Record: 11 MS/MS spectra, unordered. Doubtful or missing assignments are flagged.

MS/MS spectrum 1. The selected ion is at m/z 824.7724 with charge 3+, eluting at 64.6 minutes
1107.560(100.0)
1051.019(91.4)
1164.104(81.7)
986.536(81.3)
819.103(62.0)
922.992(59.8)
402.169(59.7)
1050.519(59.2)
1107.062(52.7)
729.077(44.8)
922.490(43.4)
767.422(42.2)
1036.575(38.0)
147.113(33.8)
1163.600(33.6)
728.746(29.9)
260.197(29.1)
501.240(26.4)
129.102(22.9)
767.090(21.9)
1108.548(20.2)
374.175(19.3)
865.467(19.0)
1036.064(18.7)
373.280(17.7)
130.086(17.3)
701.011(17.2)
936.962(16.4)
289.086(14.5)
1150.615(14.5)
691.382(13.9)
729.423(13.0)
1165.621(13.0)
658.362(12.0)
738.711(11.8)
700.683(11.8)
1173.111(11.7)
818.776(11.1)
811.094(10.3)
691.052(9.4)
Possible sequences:
- [Acetyl]-MDLVKNHLMYAVREEVEILK	probable, 90%
Ion assignments: [(147.113, "y1+"), (260.197, "y2+"), (373.280, "y3+"), (865.467, "y14++"), (922.490, "y15++"), (986.536, "y16++"), (1036.064, "y17++"), (691.052, "y17+++"), (728.746, "y18+++"), (767.090, "y19+++"), (289.086, "b2+"), (402.169, "b3+"), (501.240, "b4+"), (1050.519, "b17++"), (1107.062, "b18++"), (1163.600, "b19++"), (129.102, "y1-H2O+"), (130.086, "y1-NH3+"), (374.175, "a3+"), (818.776, "precursor-H2O+++"), (819.103, "precursor-NH3+++"), (691.382, "y17+++ iso1"), (729.077, "y18+++ iso1"), (767.422, "y19+++ iso1"), (922.992, "y15++ iso1"), (1036.575, "y17++ iso1"), (1051.019, "b17++ iso1"), (1107.560, "b18++ iso1"), (1164.104, "b19++ iso1")]

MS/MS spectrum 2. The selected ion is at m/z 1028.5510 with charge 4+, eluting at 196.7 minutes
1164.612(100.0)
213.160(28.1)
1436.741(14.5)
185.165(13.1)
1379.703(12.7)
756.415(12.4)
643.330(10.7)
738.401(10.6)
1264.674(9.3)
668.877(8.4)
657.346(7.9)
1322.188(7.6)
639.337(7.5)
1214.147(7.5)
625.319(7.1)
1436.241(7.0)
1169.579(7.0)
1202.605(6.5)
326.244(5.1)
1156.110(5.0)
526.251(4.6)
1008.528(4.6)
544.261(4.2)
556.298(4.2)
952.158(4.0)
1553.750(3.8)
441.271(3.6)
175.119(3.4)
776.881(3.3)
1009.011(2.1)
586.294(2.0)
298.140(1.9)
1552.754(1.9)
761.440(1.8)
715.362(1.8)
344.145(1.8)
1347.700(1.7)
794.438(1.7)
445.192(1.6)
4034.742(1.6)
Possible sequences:
- [Acetyl]-FMEKPPAGKVLLDDTVPLTAAIEASQSLQSHTEYIIR	probable, 90%
Ion assignments: [(175.119, "y1+"), (794.438, "y6+"), (1009.011, "y18++"), (1164.612, "y21++"), (1214.147, "y22++"), (1264.674, "y23++"), (1322.188, "y24++"), (1379.703, "y25++"), (1436.241, "y26++"), (1156.110, "y21-NH3++"), (668.877, "b12-NH3++"), (185.165, "internal VL-CO"), (213.160, "internal VL"), (326.244, "internal VLL"), (344.145, "internal LDD"), (441.271, "internal VLLD"), (445.192, "internal LDDT"), (1436.741, "y26++ iso1")]

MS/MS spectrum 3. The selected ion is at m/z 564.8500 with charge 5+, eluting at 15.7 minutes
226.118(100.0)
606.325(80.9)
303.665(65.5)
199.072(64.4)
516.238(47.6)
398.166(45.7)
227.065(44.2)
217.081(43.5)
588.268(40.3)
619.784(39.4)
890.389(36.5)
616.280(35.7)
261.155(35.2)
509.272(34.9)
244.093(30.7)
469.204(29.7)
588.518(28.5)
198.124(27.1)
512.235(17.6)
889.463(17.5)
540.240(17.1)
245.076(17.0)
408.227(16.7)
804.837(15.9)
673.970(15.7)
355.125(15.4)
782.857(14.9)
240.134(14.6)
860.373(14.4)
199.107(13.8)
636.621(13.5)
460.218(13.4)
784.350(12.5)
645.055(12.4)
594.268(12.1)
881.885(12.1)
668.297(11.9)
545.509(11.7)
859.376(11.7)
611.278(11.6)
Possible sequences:
- EDPQGDAAQKTDTSHHDQDHPTFNK isolated at M+1	likely, 75%
- EDPQGDAAQ[Deamidated]KTDTSHHDQDHPTFNK	unlikely, 5%
- EDPQ[Deamidated]GDAAQKTDTSHHDQDHPTFNK	unlikely, 5%
Ion assignments, assuming the first: [(261.155, "y2+"), (408.227, "y3+"), (509.272, "y4+"), (606.325, "y5+"), (303.665, "y5++"), (619.784, "y10++"), (890.389, "y15++"), (636.621, "y16+++"), (245.076, "b2+"), (881.885, "y15-NH3++"), (227.065, "b2-H2O+"), (217.081, "a2+"), (244.093, "internal GDA"), (398.166, "internal DPQG"), (460.218, "internal PTFN"), (469.204, "internal PQGDA"), (540.240, "internal PQGDAA")]

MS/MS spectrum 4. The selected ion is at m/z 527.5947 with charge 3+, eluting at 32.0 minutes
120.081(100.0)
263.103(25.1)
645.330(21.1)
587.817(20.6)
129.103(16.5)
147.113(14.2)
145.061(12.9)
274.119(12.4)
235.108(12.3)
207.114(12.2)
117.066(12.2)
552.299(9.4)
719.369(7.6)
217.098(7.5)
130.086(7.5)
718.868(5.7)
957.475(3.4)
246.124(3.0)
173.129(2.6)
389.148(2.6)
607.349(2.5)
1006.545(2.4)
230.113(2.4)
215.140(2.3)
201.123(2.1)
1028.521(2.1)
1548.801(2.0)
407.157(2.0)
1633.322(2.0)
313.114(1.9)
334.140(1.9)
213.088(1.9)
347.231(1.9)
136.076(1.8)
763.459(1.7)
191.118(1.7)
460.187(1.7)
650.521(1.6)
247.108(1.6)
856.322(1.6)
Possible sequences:
- GSFDAPNERPYSLK	confident, 99%
Ion assignments: [(147.113, "y1+"), (347.231, "y3+"), (607.349, "y5+"), (763.459, "y6+"), (1006.545, "y8+"), (552.299, "y9++"), (587.817, "y10++"), (645.330, "y11++"), (718.868, "y12++"), (145.061, "b2+"), (407.157, "b4+"), (129.103, "y1-H2O+"), (130.086, "y1-NH3+"), (274.119, "b3-H2O+"), (389.148, "b4-H2O+"), (460.187, "b5-H2O+"), (117.066, "a2+"), (173.129, "internal SL-CO"), (201.123, "internal SL"), (207.114, "internal SF-CO"), (217.098, "internal SF-H2O"), (235.108, "internal SF"), (263.103, "internal FD"), (334.140, "internal FDA"), (120.081, "imm F"), (136.076, "imm Y"), (719.369, "y12++ iso1")]

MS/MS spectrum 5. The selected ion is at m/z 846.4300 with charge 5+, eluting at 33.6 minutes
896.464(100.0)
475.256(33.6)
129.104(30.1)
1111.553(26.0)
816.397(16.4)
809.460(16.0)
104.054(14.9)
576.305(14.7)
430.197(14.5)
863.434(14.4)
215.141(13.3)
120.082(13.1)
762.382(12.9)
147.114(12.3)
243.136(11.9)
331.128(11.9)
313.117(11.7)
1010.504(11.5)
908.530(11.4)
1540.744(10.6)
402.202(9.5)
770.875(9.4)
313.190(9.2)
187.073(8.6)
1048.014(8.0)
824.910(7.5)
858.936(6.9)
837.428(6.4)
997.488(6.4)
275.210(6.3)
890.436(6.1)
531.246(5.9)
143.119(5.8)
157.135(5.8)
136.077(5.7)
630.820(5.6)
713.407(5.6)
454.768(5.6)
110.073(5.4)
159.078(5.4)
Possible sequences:
- [Acetyl]-ITPNILRLESEETMVLEAHDAQGDVPVTVTVHDFPGKK	possible, 60%
- ASALQDM[Oxidation]MRTLVTSGVSSYQHTSVTLEFFETVVRYEK isolated at M+1	unlikely, 10%
Ion assignments, assuming the first: [(147.114, "y1+"), (275.210, "y2+"), (215.141, "y4++"), (129.104, "y1-H2O+"), (104.054, "imm M"), (110.073, "imm H"), (120.082, "imm F")]

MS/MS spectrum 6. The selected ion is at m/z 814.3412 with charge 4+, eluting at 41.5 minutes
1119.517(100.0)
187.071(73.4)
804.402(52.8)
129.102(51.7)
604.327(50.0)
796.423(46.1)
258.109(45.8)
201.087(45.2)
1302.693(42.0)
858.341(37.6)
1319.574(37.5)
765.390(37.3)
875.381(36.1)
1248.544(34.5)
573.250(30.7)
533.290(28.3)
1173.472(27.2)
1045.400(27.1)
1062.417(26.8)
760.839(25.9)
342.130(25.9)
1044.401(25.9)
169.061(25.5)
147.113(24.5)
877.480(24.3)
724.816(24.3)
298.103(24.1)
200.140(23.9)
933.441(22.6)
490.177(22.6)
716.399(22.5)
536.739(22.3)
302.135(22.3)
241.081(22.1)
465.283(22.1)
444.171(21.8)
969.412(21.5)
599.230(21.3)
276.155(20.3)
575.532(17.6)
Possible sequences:
- GSSEKEEGEQEEGETEAEAEGEEAEAKEEK	probable, 90%
Ion assignments: [(147.113, "y1+"), (276.155, "y2+"), (533.290, "y4+"), (604.327, "y5+"), (804.402, "y7+"), (933.441, "y8+"), (1119.517, "y10+"), (1248.544, "y11+"), (1319.574, "y12+"), (724.816, "y13++"), (875.381, "y16++"), (129.102, "y1-H2O+"), (1044.401, "b10-NH3+"), (1173.472, "b11-NH3+"), (258.109, "internal AEG"), (302.135, "internal TEA"), (444.171, "internal EGEQ"), (1045.400, "b10-NH3+ iso1")]

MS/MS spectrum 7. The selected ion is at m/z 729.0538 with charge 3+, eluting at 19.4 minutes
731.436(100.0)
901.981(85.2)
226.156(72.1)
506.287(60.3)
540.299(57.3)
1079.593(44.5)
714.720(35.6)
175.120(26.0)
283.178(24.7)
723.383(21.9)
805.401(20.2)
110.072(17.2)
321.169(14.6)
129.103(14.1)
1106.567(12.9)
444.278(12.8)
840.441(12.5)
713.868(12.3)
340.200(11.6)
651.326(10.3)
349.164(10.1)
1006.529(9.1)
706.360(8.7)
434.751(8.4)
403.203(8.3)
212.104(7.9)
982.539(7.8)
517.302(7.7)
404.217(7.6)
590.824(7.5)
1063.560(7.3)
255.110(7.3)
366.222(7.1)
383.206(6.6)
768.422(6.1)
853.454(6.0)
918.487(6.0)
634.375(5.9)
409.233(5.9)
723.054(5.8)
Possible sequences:
- [Carbamyl]-GGPKPGGGPGLSTPGGHPKPPHR	confident, 99%
Ion assignments: [(175.120, "y1+"), (409.233, "y3+"), (506.287, "y4+"), (731.436, "y6+"), (366.222, "y6++"), (434.751, "y7++"), (982.539, "y9+"), (1079.593, "y10+"), (540.299, "y10++"), (590.824, "y11++"), (853.454, "y18++"), (901.981, "y19++"), (255.110, "b3+"), (383.206, "b4+"), (651.326, "b8+"), (805.401, "b10+"), (403.203, "b10++"), (918.487, "b11+"), (1106.567, "b13+"), (840.441, "b19++"), (723.054, "precursor-H2O+++"), (723.383, "precursor-NH3+++"), (212.104, "internal PGG"), (226.156, "internal PK"), (283.178, "internal GPK"), (340.200, "internal KPGG"), (349.164, "internal PGGH"), (110.072, "imm H")]

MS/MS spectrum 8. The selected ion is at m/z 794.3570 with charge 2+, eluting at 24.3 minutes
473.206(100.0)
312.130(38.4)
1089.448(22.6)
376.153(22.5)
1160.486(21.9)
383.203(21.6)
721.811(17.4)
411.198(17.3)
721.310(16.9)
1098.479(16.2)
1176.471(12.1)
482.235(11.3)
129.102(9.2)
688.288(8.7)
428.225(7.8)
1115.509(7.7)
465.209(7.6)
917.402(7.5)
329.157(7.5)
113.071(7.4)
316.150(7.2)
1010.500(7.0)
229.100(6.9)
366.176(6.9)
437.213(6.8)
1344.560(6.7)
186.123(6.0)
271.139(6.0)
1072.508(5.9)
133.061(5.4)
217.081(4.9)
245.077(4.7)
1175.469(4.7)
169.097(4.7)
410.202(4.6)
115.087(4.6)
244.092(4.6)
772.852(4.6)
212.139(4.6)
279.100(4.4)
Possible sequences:
- R[Deamidated]GNVAGDSKNDPPME	confident, 98%
Ion assignments: [(279.100, "y2+"), (376.153, "y3+"), (473.206, "y4+"), (917.402, "y8+"), (1089.448, "y10+"), (1160.486, "y11+"), (329.157, "b3+"), (428.225, "b4+"), (1115.509, "b11+"), (312.130, "b3-NH3+"), (411.198, "b4-NH3+"), (482.235, "b5-NH3+"), (1098.479, "b11-NH3+"), (229.100, "internal PM"), (244.092, "internal AGD"), (271.139, "internal GNV")]

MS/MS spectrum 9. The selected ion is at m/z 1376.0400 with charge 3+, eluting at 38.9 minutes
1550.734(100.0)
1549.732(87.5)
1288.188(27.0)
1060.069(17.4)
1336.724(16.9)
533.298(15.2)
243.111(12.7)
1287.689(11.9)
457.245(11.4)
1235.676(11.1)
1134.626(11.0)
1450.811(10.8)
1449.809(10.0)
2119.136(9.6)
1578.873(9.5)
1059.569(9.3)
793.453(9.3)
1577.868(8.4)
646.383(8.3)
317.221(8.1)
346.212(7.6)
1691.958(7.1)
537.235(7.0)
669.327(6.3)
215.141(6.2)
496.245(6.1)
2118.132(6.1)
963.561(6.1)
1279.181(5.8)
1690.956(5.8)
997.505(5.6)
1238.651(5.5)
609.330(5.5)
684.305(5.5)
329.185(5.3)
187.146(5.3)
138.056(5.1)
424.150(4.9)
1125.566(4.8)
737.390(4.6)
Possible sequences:
- EAQIHEGFQELLRTLNQPDSQLQLTTGNGLFLSEGLK isolated at M+1	unlikely, 25%
- EAQIHEGFQELLRTLN[Deamidated]QPDSQLQLTTGNGLFLSEGLK	unlikely, 20%
- EAQ[Deamidated]IHEGFQELLRTLNQPDSQLQLTTGNGLFLSEGLK	unlikely, 15%
- EAQIHEGFQELLRTLNQ[Deamidated]PDSQLQLTTGNGLFLSEGLK	unlikely, 10%
Ion assignments, assuming the first: [(317.221, "y3+"), (533.298, "y5+"), (646.383, "y6+"), (793.453, "y7+"), (963.561, "y9+"), (1134.626, "y11+"), (1235.676, "y12+"), (1336.724, "y13+"), (1449.809, "y14+"), (1577.868, "y15+"), (1690.956, "y16+"), (2118.132, "y20+"), (1059.569, "y20++"), (1287.689, "y24++"), (609.330, "y12-H2O++"), (1279.181, "y24-NH3++"), (329.185, "internal TLN"), (457.245, "internal TLNQ"), (669.327, "internal PDSQLQ"), (1060.069, "y20++ iso1"), (1288.188, "y24++ iso1"), (1450.811, "y14+ iso1"), (1578.873, "y15+ iso1"), (1691.958, "y16+ iso1"), (2119.136, "y20+ iso1")]

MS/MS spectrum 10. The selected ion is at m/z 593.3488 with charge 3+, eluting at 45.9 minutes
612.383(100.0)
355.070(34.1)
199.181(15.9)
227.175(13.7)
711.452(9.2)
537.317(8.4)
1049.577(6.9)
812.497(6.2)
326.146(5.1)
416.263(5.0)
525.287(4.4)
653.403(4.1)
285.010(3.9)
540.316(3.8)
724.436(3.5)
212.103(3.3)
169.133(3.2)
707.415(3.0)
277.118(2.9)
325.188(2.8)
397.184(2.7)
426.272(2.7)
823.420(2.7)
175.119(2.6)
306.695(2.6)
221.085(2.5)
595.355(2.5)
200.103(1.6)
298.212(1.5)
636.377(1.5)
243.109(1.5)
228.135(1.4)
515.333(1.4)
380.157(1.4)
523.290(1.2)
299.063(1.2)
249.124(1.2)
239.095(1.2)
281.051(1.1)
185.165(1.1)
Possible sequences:
- ILAQNLANQTVPVQIR	confident, 99%
Ion assignments: [(175.119, "y1+"), (416.263, "y3+"), (515.333, "y4+"), (612.383, "y5+"), (306.695, "y5++"), (711.452, "y6+"), (812.497, "y7+"), (227.175, "b2+"), (298.212, "b3+"), (426.272, "b4+"), (540.316, "b5+"), (653.403, "b6+"), (724.436, "b7+"), (595.355, "y5-NH3+"), (523.290, "b5-NH3+"), (636.377, "b6-NH3+"), (707.415, "b7-NH3+"), (1049.577, "b10-H2O+"), (199.181, "a2+"), (200.103, "internal AQ"), (228.135, "internal NL"), (243.109, "internal QN"), (325.188, "internal PVQ")]

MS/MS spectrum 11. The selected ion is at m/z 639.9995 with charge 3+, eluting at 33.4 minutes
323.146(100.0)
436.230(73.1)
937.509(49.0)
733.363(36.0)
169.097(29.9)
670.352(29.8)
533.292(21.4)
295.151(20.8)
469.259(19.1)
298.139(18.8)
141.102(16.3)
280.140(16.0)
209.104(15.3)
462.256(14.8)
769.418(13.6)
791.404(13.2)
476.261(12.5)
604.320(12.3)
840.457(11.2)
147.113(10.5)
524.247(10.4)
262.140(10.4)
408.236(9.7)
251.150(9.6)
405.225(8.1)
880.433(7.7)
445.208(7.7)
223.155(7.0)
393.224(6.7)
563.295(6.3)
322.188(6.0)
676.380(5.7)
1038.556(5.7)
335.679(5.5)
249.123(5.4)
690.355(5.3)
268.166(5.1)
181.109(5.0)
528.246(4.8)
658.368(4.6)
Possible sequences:
- [Carbamyl]-AAHLPAEFTPAVHASLDK	confident, 99%
Ion assignments: [(147.113, "y1+"), (262.140, "y2+"), (462.256, "y4+"), (670.352, "y6+"), (335.679, "y6++"), (769.418, "y7+"), (840.457, "y8+"), (937.509, "y9+"), (469.259, "y9++"), (1038.556, "y10+"), (323.146, "b3+"), (436.230, "b4+"), (604.320, "b6+"), (733.363, "b7+"), (880.433, "b8+"), (295.151, "a3+"), (408.236, "a4+"), (141.102, "internal PA-CO"), (169.097, "internal PA"), (181.109, "internal AH-CO"), (209.104, "internal AH"), (223.155, "internal HL-CO"), (249.123, "internal FT"), (251.150, "internal HL"), (268.166, "internal PAV"), (298.139, "internal PAE"), (322.188, "internal AHL"), (405.225, "internal PAVH"), (445.208, "internal PAEF"), (476.261, "internal PAVHA"), (563.295, "internal PAVHAS")]

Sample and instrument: The analysed material came from Homo sapiens. Fragmentation type: HCD.